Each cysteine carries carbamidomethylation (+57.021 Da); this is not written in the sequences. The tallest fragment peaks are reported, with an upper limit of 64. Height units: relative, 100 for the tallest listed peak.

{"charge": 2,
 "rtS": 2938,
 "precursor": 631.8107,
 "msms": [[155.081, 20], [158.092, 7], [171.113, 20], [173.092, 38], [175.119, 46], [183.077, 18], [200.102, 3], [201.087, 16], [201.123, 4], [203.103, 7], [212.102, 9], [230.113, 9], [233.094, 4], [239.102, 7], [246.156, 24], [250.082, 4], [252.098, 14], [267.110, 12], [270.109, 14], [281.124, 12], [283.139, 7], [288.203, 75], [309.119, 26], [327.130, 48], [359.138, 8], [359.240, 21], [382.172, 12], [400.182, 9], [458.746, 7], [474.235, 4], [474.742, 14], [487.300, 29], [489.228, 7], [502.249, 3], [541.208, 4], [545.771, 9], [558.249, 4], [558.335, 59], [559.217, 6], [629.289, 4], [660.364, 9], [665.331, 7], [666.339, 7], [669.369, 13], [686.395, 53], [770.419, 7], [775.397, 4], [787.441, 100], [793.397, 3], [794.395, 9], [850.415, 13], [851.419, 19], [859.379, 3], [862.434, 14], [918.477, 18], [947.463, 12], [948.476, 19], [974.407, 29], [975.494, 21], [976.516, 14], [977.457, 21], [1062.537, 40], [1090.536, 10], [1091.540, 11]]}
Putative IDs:
* EASGMTQAQLAR (confidence 99%)
PTMs: none | Calculated mass: 1261.6085 Da | Precursor mass error: -1.3 ppm | Explained intensity: 53% | Backbone bonds with an ion: 9 of 11 | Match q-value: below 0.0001 | Protein's organism: Ruegeria pomeroyi
Assignments:
158.092,y1-NH3
173.092,a2
175.119,y1
183.077,b2-H2O
200.102,int. QA
201.087,b2
212.102,int. TQ-H2O
230.113,int. TQ
233.094,int. MT
246.156,y2
270.109,b3-H2O
327.130,b4-H2O
359.240,y3
487.300,y4
558.335,y5
559.217,b6-H2O
669.369,y6-NH3
686.395,y6
770.419,y7-NH3
787.441,y7
918.477,y8
1062.537,y10

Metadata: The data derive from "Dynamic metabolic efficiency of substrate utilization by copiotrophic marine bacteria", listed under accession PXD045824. Species in the dataset: Alteromonas macleodii and Ruegeria pomeroyi DSS-3. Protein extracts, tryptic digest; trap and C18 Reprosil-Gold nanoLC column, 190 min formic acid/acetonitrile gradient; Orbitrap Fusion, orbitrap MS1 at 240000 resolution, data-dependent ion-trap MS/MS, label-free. Protein cleavage by trypsin. The instrument was Orbitrap Fusion.